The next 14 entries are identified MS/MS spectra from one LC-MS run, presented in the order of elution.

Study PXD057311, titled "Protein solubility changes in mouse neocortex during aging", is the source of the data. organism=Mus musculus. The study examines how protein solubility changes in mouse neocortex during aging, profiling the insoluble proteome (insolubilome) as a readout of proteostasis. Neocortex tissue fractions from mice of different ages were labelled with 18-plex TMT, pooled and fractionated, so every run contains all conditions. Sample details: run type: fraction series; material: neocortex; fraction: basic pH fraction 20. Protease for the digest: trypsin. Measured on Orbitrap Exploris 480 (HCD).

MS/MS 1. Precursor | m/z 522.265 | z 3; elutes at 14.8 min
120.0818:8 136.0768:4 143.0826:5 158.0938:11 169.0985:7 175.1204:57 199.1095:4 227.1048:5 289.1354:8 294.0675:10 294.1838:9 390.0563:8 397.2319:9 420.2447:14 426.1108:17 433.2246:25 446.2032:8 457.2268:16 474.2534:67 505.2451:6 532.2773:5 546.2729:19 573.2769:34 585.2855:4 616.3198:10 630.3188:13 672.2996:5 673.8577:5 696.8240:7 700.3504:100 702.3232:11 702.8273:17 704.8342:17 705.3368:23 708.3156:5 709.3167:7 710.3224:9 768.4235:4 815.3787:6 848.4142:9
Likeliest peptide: [+304.2071]-DSSRDPEPAMR
How sure: 0.99
Cleavages seen: 6 of 10
Order not fixed by the main ion series: S2-R4, P6-E7, P8-A9
Ion assignments:
120.0818 8 none
136.0768 4 none
143.0826 5 none
158.0938 11 y1-NH3
169.0985 7 int PA
175.1204 57 y1
199.1095 4 int PE-CO
227.1048 5 int PE
289.1354 8 y2-NH3
294.0675 10 none
294.1838 9 none
390.0563 8 none
397.2319 9 none
420.2447 14 b1
426.1108 17 none
433.2246 25 b5 2+
446.2032 8 int SSRD
457.2268 16 y4-NH3
474.2534 67 y4
505.2451 6 none
532.2773 5 none
546.2729 19 b7 2+
573.2769 34 y10 2+
585.2855 4 y5-H2O
616.3198 10 none
630.3188 13 b9 2+
672.2996 5 none
673.8577 5 none
696.8240 7 none
700.3504 100 y6
702.3232 11 none
702.8273 17 none
704.8342 17 none
705.3368 23 none
708.3156 5 none
709.3167 7 none
710.3224 9 none
768.4235 4 none
815.3787 6 y7
848.4142 9 b5-NH3

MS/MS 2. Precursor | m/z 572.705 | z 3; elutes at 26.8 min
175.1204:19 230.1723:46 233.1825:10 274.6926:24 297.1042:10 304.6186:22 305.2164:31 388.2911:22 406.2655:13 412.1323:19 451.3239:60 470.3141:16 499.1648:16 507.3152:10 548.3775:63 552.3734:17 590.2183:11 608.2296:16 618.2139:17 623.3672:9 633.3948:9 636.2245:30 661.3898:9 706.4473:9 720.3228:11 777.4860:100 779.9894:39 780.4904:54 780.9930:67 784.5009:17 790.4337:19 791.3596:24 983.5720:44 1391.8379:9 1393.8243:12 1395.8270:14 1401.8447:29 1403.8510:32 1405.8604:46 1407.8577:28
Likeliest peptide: [+304.2071]-TTK[+304.2071]PQTK[+304.2071]
How sure: 0.95
Cleavages seen: 5 of 6
Order not fixed by the main ion series: P4-Q5
Ion assignments:
175.1204 19 none
230.1723 46 none
233.1825 10 none
274.6926 24 none
297.1042 10 none
304.6186 22 none
305.2164 31 cleaved tag
388.2911 22 none
406.2655 13 b1
412.1323 19 none
451.3239 60 y1
470.3141 16 b3 2+
499.1648 16 none
507.3152 10 b2
548.3775 63 none
552.3734 17 y2
590.2183 11 none
608.2296 16 none
618.2139 17 none
623.3672 9 none
633.3948 9 b6 2+
636.2245 30 none
661.3898 9 none
706.4473 9 none
720.3228 11 none
777.4860 100 y4
779.9894 39 none
780.4904 54 none
780.9930 67 none
784.5009 17 none
790.4337 19 none
791.3596 24 none
983.5720 44 none
1391.8379 9 none
1393.8243 12 none
1395.8270 14 none
1401.8447 29 none
1403.8510 32 none
1405.8604 46 none
1407.8577 28 none

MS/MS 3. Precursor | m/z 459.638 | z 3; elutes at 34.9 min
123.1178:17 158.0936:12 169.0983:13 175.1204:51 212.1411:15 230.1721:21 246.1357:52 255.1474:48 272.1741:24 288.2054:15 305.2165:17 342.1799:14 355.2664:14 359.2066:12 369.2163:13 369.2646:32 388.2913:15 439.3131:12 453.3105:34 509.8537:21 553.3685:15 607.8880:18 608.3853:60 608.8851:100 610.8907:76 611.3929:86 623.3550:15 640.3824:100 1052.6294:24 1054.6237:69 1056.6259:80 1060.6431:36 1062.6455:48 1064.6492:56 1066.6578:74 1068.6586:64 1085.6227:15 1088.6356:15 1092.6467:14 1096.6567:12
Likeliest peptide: [+304.2071]-K[+304.2071]PALSPR
How sure: 0.98
Cleavages seen: 5 of 6
Order not fixed by the main ion series: P2-A3
Ion assignments:
123.1178 17 none
158.0936 12 y1-NH3
169.0983 13 none
175.1204 51 y1
212.1411 15 none
230.1721 21 none
246.1357 52 none
255.1474 48 y2-NH3
272.1741 24 y2
288.2054 15 none
305.2165 17 cleaved tag
342.1799 14 y3-NH3
355.2664 14 none
359.2066 12 y3
369.2163 13 int PALS
369.2646 32 b1 2+
388.2913 15 none
439.3131 12 none
453.3105 34 b3 2+
509.8537 21 b4 2+
553.3685 15 b5 2+
607.8880 18 none
608.3853 60 none
608.8851 100 none
610.8907 76 none
611.3929 86 none
623.3550 15 y6-NH3
640.3824 100 y6
1052.6294 24 none
1054.6237 69 none
1056.6259 80 none
1060.6431 36 none
1062.6455 48 none
1064.6492 56 none
1066.6578 74 none
1068.6586 64 none
1085.6227 15 none
1088.6356 15 none
1092.6467 14 none
1096.6567 12 none

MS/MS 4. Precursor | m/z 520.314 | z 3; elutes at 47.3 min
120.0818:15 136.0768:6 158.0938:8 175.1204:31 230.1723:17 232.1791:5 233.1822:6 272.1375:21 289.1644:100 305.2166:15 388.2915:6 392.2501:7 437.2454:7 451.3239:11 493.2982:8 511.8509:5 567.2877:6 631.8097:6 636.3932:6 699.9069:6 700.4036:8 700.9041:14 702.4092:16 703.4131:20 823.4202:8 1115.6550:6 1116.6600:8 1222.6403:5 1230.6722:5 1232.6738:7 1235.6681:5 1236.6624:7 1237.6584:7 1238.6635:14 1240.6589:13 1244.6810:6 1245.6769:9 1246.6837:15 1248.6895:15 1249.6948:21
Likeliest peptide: [+304.2071]-K[+304.2071]ALSFDNR
How sure: 0.85
Cleavages seen: 2 of 7
Order not fixed by the main ion series: K1-D6
Ion assignments:
120.0818 15 imm(F)
136.0768 6 none
158.0938 8 y1-NH3
175.1204 31 y1
230.1723 17 none
232.1791 5 none
233.1822 6 none
272.1375 21 y2-NH3
289.1644 100 y2
305.2166 15 cleaved tag
388.2915 6 none
392.2501 7 none
437.2454 7 none
451.3239 11 none
493.2982 8 none
511.8509 5 none
567.2877 6 none
631.8097 6 none
636.3932 6 none
699.9069 6 none
700.4036 8 none
700.9041 14 none
702.4092 16 none
703.4131 20 none
823.4202 8 none
1115.6550 6 none
1116.6600 8 none
1222.6403 5 none
1230.6722 5 none
1232.6738 7 none
1235.6681 5 none
1236.6624 7 none
1237.6584 7 none
1238.6635 14 none
1240.6589 13 none
1244.6810 6 none
1245.6769 9 none
1246.6837 15 none
1248.6895 15 none
1249.6948 21 none

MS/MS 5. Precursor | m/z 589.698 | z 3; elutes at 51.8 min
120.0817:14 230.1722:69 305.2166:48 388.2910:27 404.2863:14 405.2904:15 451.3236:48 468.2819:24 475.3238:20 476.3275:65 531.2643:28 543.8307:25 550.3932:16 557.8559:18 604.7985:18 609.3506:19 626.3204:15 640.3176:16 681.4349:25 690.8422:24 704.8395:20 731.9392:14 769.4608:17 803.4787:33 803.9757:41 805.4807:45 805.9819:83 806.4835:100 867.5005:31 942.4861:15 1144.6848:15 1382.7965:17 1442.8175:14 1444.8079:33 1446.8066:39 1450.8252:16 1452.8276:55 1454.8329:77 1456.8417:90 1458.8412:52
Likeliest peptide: [+304.2071]-YK[+304.2071]GEMVK[+304.2071]
How sure: 0.90
Cleavages seen: 5 of 6
Order not fixed by the main ion series: G3-E4
Ion assignments:
120.0817 14 none
230.1722 69 none
305.2166 48 cleaved tag
388.2910 27 none
404.2863 14 none
405.2904 15 none
451.3236 48 y1
468.2819 24 b1
475.3238 20 none
476.3275 65 none
531.2643 28 none
543.8307 25 b4 2+
550.3932 16 y2
557.8559 18 none
604.7985 18 none
609.3506 19 b5 2+
626.3204 15 none
640.3176 16 none
681.4349 25 y3
690.8422 24 none
704.8395 20 none
731.9392 14 none
769.4608 17 none
803.4787 33 none
803.9757 41 none
805.4807 45 none
805.9819 83 none
806.4835 100 none
867.5005 31 y5
942.4861 15 none
1144.6848 15 none
1382.7965 17 none
1442.8175 14 none
1444.8079 33 none
1446.8066 39 none
1450.8252 16 none
1452.8276 55 none
1454.8329 77 none
1456.8417 90 none
1458.8412 52 none

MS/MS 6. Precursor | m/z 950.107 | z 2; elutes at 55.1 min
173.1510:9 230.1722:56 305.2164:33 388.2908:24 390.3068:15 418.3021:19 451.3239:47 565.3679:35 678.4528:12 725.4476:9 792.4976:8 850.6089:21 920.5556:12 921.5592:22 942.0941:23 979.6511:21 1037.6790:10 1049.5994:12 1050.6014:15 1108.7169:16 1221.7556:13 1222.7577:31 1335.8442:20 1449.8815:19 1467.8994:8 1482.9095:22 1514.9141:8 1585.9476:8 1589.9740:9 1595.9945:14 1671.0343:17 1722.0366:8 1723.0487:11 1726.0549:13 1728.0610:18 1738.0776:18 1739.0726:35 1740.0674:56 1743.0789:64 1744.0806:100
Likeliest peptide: [+304.2071]-LK[+304.2071]EGANINK[+304.2071]
How sure: 0.99
Cleavages seen: 7 of 8
Order not fixed by the main ion series: G4-A5
Ion assignments:
173.1510 9 none
230.1722 56 none
305.2164 33 cleaved tag
388.2908 24 none
390.3068 15 a1
418.3021 19 b1
451.3239 47 y1
565.3679 35 y2
678.4528 12 y3
725.4476 9 none
792.4976 8 y4
850.6089 21 b2
920.5556 12 y6
921.5592 22 none
942.0941 23 none
979.6511 21 b3
1037.6790 10 none
1049.5994 12 y7
1050.6014 15 y7 isotope
1108.7169 16 none
1221.7556 13 b6
1222.7577 31 none
1335.8442 20 none
1449.8815 19 none
1467.8994 8 none
1482.9095 22 none
1514.9141 8 none
1585.9476 8 none
1589.9740 9 none
1595.9945 14 none
1671.0343 17 none
1722.0366 8 none
1723.0487 11 none
1726.0549 13 none
1728.0610 18 none
1738.0776 18 none
1739.0726 35 none
1740.0674 56 none
1743.0789 64 none
1744.0806 100 none

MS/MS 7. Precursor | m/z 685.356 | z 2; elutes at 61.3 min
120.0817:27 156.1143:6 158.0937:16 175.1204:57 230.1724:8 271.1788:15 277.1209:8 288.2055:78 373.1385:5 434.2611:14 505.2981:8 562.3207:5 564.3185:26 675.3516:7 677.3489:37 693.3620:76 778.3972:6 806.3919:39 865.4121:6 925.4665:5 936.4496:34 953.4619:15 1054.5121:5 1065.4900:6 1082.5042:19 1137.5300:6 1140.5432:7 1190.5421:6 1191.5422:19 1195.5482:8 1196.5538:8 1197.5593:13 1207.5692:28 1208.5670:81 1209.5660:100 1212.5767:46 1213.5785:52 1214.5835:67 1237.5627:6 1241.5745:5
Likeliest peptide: [+304.2071]-EAGDEFELR
How sure: 0.99
Cleavages seen: 8 of 8
Order not fixed by the main ion series: none
Ion assignments:
120.0817 27 imm(F)
156.1143 6 none
158.0937 16 y1-NH3
175.1204 57 y1
230.1724 8 none
271.1788 15 y2-NH3
277.1209 8 int EF
288.2055 78 y2
373.1385 5 int AGDE
434.2611 14 b1
505.2981 8 b2
562.3207 5 b3
564.3185 26 y4
675.3516 7 y5-H2O
677.3489 37 b4
693.3620 76 y5
778.3972 6 a5
806.3919 39 b5
865.4121 6 y7
925.4665 5 a6
936.4496 34 y8
953.4619 15 b6
1054.5121 5 a7
1065.4900 6 none
1082.5042 19 b7
1137.5300 6 none
1140.5432 7 none
1190.5421 6 none
1191.5422 19 none
1195.5482 8 none
1196.5538 8 none
1197.5593 13 none
1207.5692 28 none
1208.5670 81 none
1209.5660 100 none
1212.5767 46 none
1213.5785 52 none
1214.5835 67 none
1237.5627 6 none
1241.5745 5 none

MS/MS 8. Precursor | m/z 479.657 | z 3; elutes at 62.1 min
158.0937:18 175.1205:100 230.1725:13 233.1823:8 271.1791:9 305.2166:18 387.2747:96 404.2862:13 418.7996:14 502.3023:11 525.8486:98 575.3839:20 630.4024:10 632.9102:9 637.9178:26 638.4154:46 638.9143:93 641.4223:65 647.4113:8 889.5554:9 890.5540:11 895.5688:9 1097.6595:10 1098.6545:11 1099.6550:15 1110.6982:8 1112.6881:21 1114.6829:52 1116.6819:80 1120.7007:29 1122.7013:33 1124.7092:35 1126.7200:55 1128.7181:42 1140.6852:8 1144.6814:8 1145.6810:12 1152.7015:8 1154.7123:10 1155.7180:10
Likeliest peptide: [+304.2071]-VK[+304.2071]VDVLR
How sure: 0.99
Cleavages seen: 6 of 6
Order not fixed by the main ion series: none
Ion assignments:
158.0937 18 y1-NH3
175.1205 100 y1
230.1725 13 none
233.1823 8 none
271.1791 9 y2-NH3
305.2166 18 cleaved tag
387.2747 96 y3
404.2862 13 b1
418.7996 14 b2 2+
502.3023 11 y4
525.8486 98 b4 2+
575.3839 20 b5 2+
630.4024 10 none
632.9102 9 none
637.9178 26 none
638.4154 46 none
638.9143 93 none
641.4223 65 none
647.4113 8 int K[+304.2071]VD
889.5554 9 none
890.5540 11 none
895.5688 9 none
1097.6595 10 none
1098.6545 11 none
1099.6550 15 none
1110.6982 8 none
1112.6881 21 none
1114.6829 52 none
1116.6819 80 none
1120.7007 29 none
1122.7013 33 none
1124.7092 35 none
1126.7200 55 none
1128.7181 42 none
1140.6852 8 none
1144.6814 8 none
1145.6810 12 none
1152.7015 8 none
1154.7123 10 none
1155.7180 10 none

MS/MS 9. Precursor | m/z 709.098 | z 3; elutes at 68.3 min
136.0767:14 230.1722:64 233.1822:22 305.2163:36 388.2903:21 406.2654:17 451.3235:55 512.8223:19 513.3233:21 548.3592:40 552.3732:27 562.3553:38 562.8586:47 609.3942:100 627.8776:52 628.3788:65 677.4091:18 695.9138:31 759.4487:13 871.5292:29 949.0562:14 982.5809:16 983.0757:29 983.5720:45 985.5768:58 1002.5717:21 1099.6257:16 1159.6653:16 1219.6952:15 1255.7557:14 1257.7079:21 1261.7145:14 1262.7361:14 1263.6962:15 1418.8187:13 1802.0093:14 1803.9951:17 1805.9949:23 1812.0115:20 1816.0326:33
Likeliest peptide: [+304.2071]-TK[+304.2071]EGVMYVGTK[+304.2071]
How sure: 0.99
Cleavages seen: 7 of 10
Order not fixed by the main ion series: K2-G4, Y7-V8
Ion assignments:
136.0767 14 imm(Y)
230.1722 64 none
233.1822 22 none
305.2163 36 cleaved tag
388.2903 21 none
406.2654 17 b1
451.3235 55 y1
512.8223 19 b4 2+
513.3233 21 b4 2+ isotope
548.3592 40 none
552.3732 27 y2
562.3553 38 b5 2+
562.8586 47 b5 2+ isotope
609.3942 100 y3
627.8776 52 b6 2+
628.3788 65 b6 2+ isotope
677.4091 18 none
695.9138 31 none
759.4487 13 none
871.5292 29 y5
949.0562 14 none
982.5809 16 none
983.0757 29 none
983.5720 45 none
985.5768 58 none
1002.5717 21 y6
1099.6257 16 none
1159.6653 16 none
1219.6952 15 none
1255.7557 14 none
1257.7079 21 none
1261.7145 14 none
1262.7361 14 none
1263.6962 15 none
1418.8187 13 none
1802.0093 14 none
1803.9951 17 none
1805.9949 23 none
1812.0115 20 none
1816.0326 33 none

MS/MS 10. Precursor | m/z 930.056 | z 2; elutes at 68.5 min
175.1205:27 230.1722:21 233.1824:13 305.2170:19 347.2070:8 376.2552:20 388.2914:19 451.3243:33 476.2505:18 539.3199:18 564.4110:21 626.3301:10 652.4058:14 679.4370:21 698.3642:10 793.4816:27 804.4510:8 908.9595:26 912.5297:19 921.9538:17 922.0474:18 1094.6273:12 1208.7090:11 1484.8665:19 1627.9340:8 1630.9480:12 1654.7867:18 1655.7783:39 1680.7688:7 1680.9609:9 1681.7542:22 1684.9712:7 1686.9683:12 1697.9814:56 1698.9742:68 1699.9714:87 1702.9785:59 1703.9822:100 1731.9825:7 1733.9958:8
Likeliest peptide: [+304.2071]-AYLLGK[+304.2071]EEATR
How sure: 0.90
Cleavages seen: 7 of 10
Order not fixed by the main ion series: G5-E7, A9-T10
Ion assignments:
175.1205 27 y1
230.1722 21 none
233.1824 13 none
305.2170 19 cleaved tag
347.2070 8 y3
376.2552 20 b1
388.2914 19 none
451.3243 33 none
476.2505 18 y4
539.3199 18 b2
564.4110 21 none
626.3301 10 none
652.4058 14 b3
679.4370 21 none
698.3642 10 none
793.4816 27 none
804.4510 8 none
908.9595 26 none
912.5297 19 none
921.9538 17 none
922.0474 18 none
1094.6273 12 y7
1208.7090 11 none
1484.8665 19 none
1627.9340 8 none
1630.9480 12 none
1654.7867 18 none
1655.7783 39 none
1680.7688 7 none
1680.9609 9 none
1681.7542 22 none
1684.9712 7 none
1686.9683 12 none
1697.9814 56 none
1698.9742 68 none
1699.9714 87 none
1702.9785 59 none
1703.9822 100 none
1731.9825 7 none
1733.9958 8 none

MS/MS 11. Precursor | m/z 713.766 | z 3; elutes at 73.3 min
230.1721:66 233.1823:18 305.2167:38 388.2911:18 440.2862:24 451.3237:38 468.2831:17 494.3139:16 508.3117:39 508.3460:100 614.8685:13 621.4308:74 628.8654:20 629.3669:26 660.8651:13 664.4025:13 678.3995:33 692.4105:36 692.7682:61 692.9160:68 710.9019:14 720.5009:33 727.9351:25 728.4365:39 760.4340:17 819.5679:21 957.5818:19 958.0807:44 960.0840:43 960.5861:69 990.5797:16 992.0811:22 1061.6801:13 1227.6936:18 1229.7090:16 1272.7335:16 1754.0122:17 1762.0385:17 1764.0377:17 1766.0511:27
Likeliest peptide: [+304.2071]-YK[+304.2071]DM[+15.9949]GTVVLGK[+304.2071]
How sure: 0.99
Cleavages seen: 7 of 10
Order not fixed by the main ion series: K2-D3, M4-T6
Ion assignments:
230.1721 66 none
233.1823 18 none
305.2167 38 cleaved tag
388.2911 18 none
440.2862 24 a1
451.3237 38 y1
468.2831 17 b1
494.3139 16 none
508.3117 39 b3 2+
508.3460 100 y2
614.8685 13 none
621.4308 74 y3
628.8654 20 none
629.3669 26 none
660.8651 13 b6 2+
664.4025 13 none
678.3995 33 none
692.4105 36 none
692.7682 61 none
692.9160 68 none
710.9019 14 none
720.5009 33 y4
727.9351 25 none
728.4365 39 none
760.4340 17 none
819.5679 21 y5
957.5818 19 none
958.0807 44 none
960.0840 43 none
960.5861 69 none
990.5797 16 none
992.0811 22 none
1061.6801 13 none
1227.6936 18 none
1229.7090 16 none
1272.7335 16 none
1754.0122 17 none
1762.0385 17 none
1764.0377 17 none
1766.0511 27 none

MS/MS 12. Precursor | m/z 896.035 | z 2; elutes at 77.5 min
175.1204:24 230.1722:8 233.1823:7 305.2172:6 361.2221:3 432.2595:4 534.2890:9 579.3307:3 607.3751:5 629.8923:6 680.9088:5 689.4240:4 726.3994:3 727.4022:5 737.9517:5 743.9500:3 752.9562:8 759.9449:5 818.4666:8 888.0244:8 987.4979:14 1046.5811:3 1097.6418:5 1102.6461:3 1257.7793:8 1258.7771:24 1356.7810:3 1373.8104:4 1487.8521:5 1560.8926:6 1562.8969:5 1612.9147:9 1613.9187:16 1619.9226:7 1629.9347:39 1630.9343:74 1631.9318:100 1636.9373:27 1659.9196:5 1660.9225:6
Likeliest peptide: [+304.2071]-NDK[+304.2071]VFFASVR
How sure: 0.90
Cleavages seen: 6 of 9
Order not fixed by the main ion series: N1-D2, K3-V4, S8-V9
Ion assignments:
175.1204 24 y1
230.1722 8 none
233.1823 7 none
305.2172 6 cleaved tag
361.2221 3 y3
432.2595 4 y4
534.2890 9 b2
579.3307 3 y5
607.3751 5 none
629.8923 6 none
680.9088 5 none
689.4240 4 none
726.3994 3 y6
727.4022 5 none
737.9517 5 none
743.9500 3 none
752.9562 8 none
759.9449 5 none
818.4666 8 none
888.0244 8 none
987.4979 14 none
1046.5811 3 none
1097.6418 5 none
1102.6461 3 none
1257.7793 8 y8
1258.7771 24 none
1356.7810 3 none
1373.8104 4 none
1487.8521 5 none
1560.8926 6 none
1562.8969 5 none
1612.9147 9 none
1613.9187 16 none
1619.9226 7 none
1629.9347 39 none
1630.9343 74 none
1631.9318 100 none
1636.9373 27 none
1659.9196 5 none
1660.9225 6 none

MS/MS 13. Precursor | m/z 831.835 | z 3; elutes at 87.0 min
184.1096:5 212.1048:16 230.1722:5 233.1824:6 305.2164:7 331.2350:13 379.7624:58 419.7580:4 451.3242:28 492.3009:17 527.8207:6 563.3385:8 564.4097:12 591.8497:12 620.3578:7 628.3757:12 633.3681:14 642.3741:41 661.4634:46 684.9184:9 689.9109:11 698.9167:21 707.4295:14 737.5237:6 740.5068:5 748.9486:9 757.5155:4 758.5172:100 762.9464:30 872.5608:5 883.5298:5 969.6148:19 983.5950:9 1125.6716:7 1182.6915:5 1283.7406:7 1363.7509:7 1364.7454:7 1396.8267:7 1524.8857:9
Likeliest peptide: [+304.2071]-K[+304.2071]MDAAGTLQPNPPLK[+304.2071]
How sure: 0.99
Cleavages seen: 13 of 14
Order not fixed by the main ion series: M2-D3
Ion assignments:
184.1096 5 int PN-CO
212.1048 16 int PN
230.1722 5 none
233.1824 6 none
305.2164 7 cleaved tag
331.2350 13 y3 2+
379.7624 58 y4 2+
419.7580 4 none
451.3242 28 y1
492.3009 17 b3 2+
527.8207 6 b4 2+
563.3385 8 b5 2+
564.4097 12 y2
591.8497 12 b6 2+
620.3578 7 none
628.3757 12 none
633.3681 14 b7-H2O 2+
642.3741 41 b7 2+
661.4634 46 y3
684.9184 9 y10 2+
689.9109 11 b8-H2O 2+
698.9167 21 b8 2+
707.4295 14 none
737.5237 6 b1
740.5068 5 y4-H2O
748.9486 9 none
757.5155 4 none
758.5172 100 y4
762.9464 30 b9 2+
872.5608 5 y5
883.5298 5 none
969.6148 19 y6
983.5950 9 b3
1125.6716 7 b5
1182.6915 5 b6
1283.7406 7 b7
1363.7509 7 none
1364.7454 7 none
1396.8267 7 b8
1524.8857 9 b9

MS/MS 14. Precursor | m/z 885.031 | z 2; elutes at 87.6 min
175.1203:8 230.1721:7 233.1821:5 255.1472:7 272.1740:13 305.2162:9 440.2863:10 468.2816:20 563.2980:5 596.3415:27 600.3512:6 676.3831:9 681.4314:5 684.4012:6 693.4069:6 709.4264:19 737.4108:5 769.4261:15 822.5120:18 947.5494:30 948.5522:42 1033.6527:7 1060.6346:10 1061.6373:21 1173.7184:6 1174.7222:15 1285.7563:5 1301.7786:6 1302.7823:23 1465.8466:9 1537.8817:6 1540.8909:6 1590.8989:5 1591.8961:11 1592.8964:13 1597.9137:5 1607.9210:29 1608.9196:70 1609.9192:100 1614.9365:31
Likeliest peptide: [+304.2071]-YQILPLHSQIPR
How sure: 0.99
Cleavages seen: 8 of 11
Order not fixed by the main ion series: P5-L6, S8-I10
Ion assignments:
175.1203 8 y1
230.1721 7 none
233.1821 5 none
255.1472 7 y2-NH3
272.1740 13 y2
305.2162 9 cleaved tag
440.2863 10 a1
468.2816 20 b1
563.2980 5 int PLHSQ
596.3415 27 b2
600.3512 6 y5
676.3831 9 int PLHSQI
681.4314 5 a3
684.4012 6 none
693.4069 6 none
709.4264 19 b3
737.4108 5 y6
769.4261 15 none
822.5120 18 b4
947.5494 30 y8
948.5522 42 none
1033.6527 7 none
1060.6346 10 y9
1061.6373 21 none
1173.7184 6 y10
1174.7222 15 none
1285.7563 5 none
1301.7786 6 y11
1302.7823 23 none
1465.8466 9 none
1537.8817 6 none
1540.8909 6 none
1590.8989 5 none
1591.8961 11 none
1592.8964 13 none
1597.9137 5 none
1607.9210 29 none
1608.9196 70 none
1609.9192 100 none
1614.9365 31 none